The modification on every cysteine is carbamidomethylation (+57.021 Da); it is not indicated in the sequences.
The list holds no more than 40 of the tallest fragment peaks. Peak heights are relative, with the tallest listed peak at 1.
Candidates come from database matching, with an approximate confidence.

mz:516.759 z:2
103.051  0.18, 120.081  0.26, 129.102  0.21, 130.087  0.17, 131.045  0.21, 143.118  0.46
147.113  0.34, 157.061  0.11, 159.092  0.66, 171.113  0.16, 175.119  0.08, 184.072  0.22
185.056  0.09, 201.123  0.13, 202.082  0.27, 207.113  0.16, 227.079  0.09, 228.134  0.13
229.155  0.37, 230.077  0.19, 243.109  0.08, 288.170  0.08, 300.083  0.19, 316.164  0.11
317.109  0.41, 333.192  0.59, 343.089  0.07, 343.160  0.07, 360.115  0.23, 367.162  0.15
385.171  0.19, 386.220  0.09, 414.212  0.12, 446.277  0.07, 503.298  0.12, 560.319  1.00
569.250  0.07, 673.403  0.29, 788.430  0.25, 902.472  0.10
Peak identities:
  147.113 y1
  333.192 y2
  446.277 y3
  503.298 y4
  560.319 y5
  673.403 y6
  788.430 y7
  902.472 y8
  131.045 b1
  360.115 b3
  129.102 y1-H2O
  130.087 y1-NH3
  316.164 y2-NH3
  227.079 b2-H2O
  343.089 b3-NH3
  103.051 a1
  143.118 int IG-CO
  171.113 int IG
  202.082 int ND-CO
  228.134 int IGG
  230.077 int ND
  343.160 int NDI
  414.212 int GGLW
  159.092 W immonium
Candidate peptides:
- (carb)-SNDIGGLWK | 99%
Formula: C45H69N13O15
Monoisotopic mass: 1031.5036 Da
Bonds covered: 8 of 8
From protein: Flavin-containing monooxygenase 3 (FMO3, P31513)
Location: 34-42
Taxon: Homo sapiens
Precursor neutral mass: 1031.503 Da
Order taken from the database: none

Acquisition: Sample species: Homo sapiens. Experimental condition: material: liver tissue; method: LC-MS/MS, Q Exactive HF. Digested with trypsin. Fragmentation by HCD.